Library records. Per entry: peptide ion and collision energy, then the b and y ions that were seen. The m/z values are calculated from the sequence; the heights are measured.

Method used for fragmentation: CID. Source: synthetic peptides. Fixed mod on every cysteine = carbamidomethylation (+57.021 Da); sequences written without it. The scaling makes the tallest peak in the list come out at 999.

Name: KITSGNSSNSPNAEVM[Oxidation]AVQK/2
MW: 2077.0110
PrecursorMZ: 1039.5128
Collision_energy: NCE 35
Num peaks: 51
343.234 80 b3
374.240 200 y3
430.266 40 b4
445.277 250 y4
487.287 70 b5
488.738 40 b10++
551.782 20 y10++
592.312 250 y5
594.286 30 b12++
595.298 50 y11++
601.330 110 b6
629.805 40 b13++
688.362 150 b7
691.381 420 y6
694.326 40 b14++
695.835 20 y13++
739.351 40 y14++
775.394 100 b8
796.373 30 y15++
817.378 90 b16++
820.423 460 y7
824.883 40 y16++
852.896 190 b17++
868.399 20 y17++
889.437 320 b9
891.460 260 y8
902.431 190 b18++
918.923 280 y18++
966.460 70 b19++
975.465 170 y19++
976.469 869 b10
1005.503 120 y9
1073.522 40 b11
1102.556 999 y10
1187.565 180 b12
1189.588 599 y11
1258.602 270 b13
1303.631 290 y12
1387.645 450 b14
1390.663 270 y13
1477.695 240 y14
1486.713 470 b15
1591.738 70 y15
1633.749 100 b16
1648.760 90 y16
1704.786 70 b17
1735.792 90 y17
1803.854 310 b18
1836.839 20 y18
1931.913 20 b19
1949.923 20 y19

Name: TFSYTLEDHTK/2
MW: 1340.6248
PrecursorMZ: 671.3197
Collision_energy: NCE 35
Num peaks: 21
248.160 50 y2
249.123 210 b2
336.155 90 b3
385.219 100 y3
422.214 40 y7++
499.219 20 b4
500.246 200 y4
503.746 50 y8++
547.262 959 y9++
600.266 40 b5
620.796 180 y10++
629.289 390 y5
713.350 30 b6
742.373 460 y6
842.393 30 b7
843.421 789 y7
957.420 50 b8
1006.484 370 y8
1093.516 999 y9
1094.479 659 b9
1195.527 60 b10

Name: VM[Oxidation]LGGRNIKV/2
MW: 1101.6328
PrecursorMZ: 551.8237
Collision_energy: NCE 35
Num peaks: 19
246.181 130 y2
247.111 350 b2
359.265 20 y3
360.195 110 b3
372.230 50 y7++
417.217 30 b4
428.772 180 y8++
473.308 20 y4
474.238 110 b5
493.284 729 b9++
502.289 999 y9++
629.409 10 y5
630.339 70 b6
686.431 70 y6
743.452 300 y7
744.382 150 b7
856.536 480 y8
857.466 849 b8
985.561 10 b9

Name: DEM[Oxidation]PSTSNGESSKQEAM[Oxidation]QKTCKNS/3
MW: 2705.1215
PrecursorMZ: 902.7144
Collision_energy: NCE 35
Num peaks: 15
392.112 40 b3
778.364 20 y13++
821.880 250 y14++
865.420 20 y7
914.912 20 y16++
971.933 40 y17++
1015.449 40 y18++
1049.439 20 b19++
1065.973 30 y19++
1083.492 10 y9
1109.489 20 y20++
1151.416 10 b11
1158.016 999 y21++
1231.533 30 y22++
1244.025 20 b22++

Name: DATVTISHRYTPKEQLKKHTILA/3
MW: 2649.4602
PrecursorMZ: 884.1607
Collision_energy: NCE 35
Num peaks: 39
288.119 43 b3
341.716 21 y6++
488.235 43 b5
491.259 21 b9++
526.335 21 y9++
554.330 128 y5
572.791 43 b10++
601.319 43 b6
623.315 106 b11++
671.841 85 b12++
682.425 149 y6
688.351 85 b7
703.430 170 y12++
735.889 191 b13++
800.410 85 b14++
810.520 999 y7
825.410 149 b8
835.485 149 y14++
864.439 64 b15++
913.536 64 y15++
920.981 234 b16++
923.604 64 y8
981.511 298 b9
985.029 298 b17++
1025.581 361 y17++
1049.076 191 b18++
1051.662 64 y9
1082.124 234 y18++
1117.606 85 b19++
1132.647 489 y19++
1144.575 43 b10
1168.130 106 b20++
1180.705 85 y10
1182.182 106 y20++
1224.672 64 b21++
1232.705 64 y21++
1245.622 149 b11
1405.853 43 y12
1470.770 21 b13

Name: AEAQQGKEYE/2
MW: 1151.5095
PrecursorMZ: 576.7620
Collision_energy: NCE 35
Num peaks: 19
201.087 330 b2
272.124 210 b3
311.124 460 y2
400.183 180 b4
421.704 110 b8++
441.204 130 y7++
476.722 519 y8++
503.235 500 b9++
528.241 460 b5
541.243 180 y9++
568.261 999 y4
585.263 40 b6
625.283 440 y5
713.358 80 b7
753.341 100 y6
842.400 270 b8
881.400 200 y7
952.437 110 y8
1005.464 430 b9

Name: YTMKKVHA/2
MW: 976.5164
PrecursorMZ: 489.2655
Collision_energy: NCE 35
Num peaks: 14
227.114 95 y2
265.118 79 b2
326.182 48 y3
357.210 143 y6++
396.159 16 b3
407.734 254 y7++
444.742 999 b7++
454.277 571 y4
524.254 32 b4
582.372 127 y5
652.349 16 b5
713.413 317 y6
751.417 48 b6
814.460 32 y7

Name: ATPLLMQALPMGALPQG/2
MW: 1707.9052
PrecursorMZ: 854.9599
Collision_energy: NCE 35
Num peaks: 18
301.151 120 y3
414.235 50 y4
496.313 40 b5
542.293 20 y6
627.353 70 b6
755.412 50 b7
770.387 999 y8
826.449 150 b8
883.471 140 y9
939.533 639 b9
954.508 60 y10
1036.586 10 b10
1082.566 100 y11
1167.626 20 b11
1213.607 70 y12
1295.685 70 b13
1326.691 20 y13
1408.769 200 b14

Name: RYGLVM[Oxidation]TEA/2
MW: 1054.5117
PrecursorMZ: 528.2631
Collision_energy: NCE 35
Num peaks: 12
219.098 20 y2
320.172 100 b2
368.694 20 b6++
419.218 50 b7++
467.181 110 y4
483.739 999 b8++
490.277 70 b4
566.249 40 y5
589.346 140 b5
736.381 190 b6
837.429 110 b7
966.471 20 b8

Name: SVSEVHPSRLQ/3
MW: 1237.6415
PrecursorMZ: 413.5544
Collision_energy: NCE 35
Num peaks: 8
187.108 392 b2
300.677 118 y5++
369.206 39 y6++
418.741 98 y7++
483.262 78 y8++
526.778 999 y9++
576.312 39 y10++
600.346 78 y5

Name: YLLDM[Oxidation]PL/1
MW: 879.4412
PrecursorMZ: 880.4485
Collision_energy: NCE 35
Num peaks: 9
277.155 10 b2
376.190 200 y3
390.239 10 b3
491.217 50 y4
505.266 30 b4
604.301 140 y5
652.301 999 b5
717.385 60 y6
749.354 60 b6